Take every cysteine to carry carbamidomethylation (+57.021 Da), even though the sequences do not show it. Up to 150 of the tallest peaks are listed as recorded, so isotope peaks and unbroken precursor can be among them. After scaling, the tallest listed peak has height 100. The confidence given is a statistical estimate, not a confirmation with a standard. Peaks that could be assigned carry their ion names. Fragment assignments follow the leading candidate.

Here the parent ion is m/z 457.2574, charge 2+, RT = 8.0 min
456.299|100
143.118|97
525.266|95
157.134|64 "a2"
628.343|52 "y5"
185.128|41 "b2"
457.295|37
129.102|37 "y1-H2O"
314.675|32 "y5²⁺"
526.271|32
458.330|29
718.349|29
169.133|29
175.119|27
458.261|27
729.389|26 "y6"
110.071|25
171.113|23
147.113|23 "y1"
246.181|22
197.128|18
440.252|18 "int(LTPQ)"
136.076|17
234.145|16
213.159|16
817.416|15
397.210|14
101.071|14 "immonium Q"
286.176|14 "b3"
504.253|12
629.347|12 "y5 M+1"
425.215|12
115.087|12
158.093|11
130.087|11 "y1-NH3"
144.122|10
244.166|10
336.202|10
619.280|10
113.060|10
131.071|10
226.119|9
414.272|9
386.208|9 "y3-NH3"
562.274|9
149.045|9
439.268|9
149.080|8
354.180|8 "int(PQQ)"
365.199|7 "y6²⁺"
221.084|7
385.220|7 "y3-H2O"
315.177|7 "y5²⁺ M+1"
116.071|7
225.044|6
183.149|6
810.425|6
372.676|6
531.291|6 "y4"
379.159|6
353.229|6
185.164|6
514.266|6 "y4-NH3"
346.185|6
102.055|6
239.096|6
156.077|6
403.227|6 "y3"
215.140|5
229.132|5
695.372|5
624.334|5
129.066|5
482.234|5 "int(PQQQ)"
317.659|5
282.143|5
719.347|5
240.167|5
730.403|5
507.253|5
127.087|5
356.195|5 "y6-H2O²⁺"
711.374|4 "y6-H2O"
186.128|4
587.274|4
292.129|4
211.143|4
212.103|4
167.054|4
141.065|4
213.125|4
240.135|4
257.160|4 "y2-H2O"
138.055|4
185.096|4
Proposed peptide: ALTPQQQK
Confidence: 99%
Competing matches: -
Molecular formula: C39H68N12O13
Calculated monoisotopic mass: 912.5029 Da
Matched intensity: 29%
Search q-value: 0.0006
Stretches of unproven order: A1-L2

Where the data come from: Protease used: trypsin. Data were collected with HCD fragmentation on Orbitrap Exploris 240.